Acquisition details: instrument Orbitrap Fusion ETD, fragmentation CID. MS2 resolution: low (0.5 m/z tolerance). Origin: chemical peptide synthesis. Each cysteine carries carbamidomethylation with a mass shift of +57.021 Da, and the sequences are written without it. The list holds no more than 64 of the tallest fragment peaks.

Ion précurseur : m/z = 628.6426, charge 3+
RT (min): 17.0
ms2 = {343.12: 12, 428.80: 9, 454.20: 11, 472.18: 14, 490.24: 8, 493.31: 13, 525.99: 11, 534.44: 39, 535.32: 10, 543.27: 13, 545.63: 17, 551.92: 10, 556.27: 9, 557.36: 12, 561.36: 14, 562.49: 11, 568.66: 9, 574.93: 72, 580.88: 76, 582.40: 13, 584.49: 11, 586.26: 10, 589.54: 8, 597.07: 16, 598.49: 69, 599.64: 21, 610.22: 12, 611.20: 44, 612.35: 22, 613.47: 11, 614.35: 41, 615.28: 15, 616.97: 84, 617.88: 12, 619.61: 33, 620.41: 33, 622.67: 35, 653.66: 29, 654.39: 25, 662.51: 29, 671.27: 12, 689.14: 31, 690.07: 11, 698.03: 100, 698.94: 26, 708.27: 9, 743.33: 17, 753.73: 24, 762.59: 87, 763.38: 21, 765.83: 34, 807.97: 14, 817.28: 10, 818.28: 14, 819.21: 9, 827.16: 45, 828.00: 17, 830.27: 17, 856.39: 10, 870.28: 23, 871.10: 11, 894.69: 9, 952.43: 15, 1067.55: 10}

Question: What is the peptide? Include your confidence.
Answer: SGSEEAQKPNLEGSVSHK - 99%

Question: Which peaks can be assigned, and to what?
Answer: [(698.03, "y13^2+"), (762.59, "y14^2+"), (580.88, "y16^3+"), (598.49, "y11^2+"), (827.16, "y15^2+"), (614.35, "y6"), (534.44, "y10^2+"), (622.67, "precursor-H2O^3+"), (689.14, "b7"), (662.51, "y12^2+"), (743.33, "y7"), (615.28, "y6 M+1"), (472.18, "b5-H2O"), (561.36, "b6"), (543.27, "b6-H2O"), (557.36, "y5"), (671.27, "b7-H2O"), (343.12, "b4-H2O"), (690.07, "b7 M+1"), (856.39, "y8"), (1067.55, "y10"), (817.28, "b8"), (490.24, "b5")]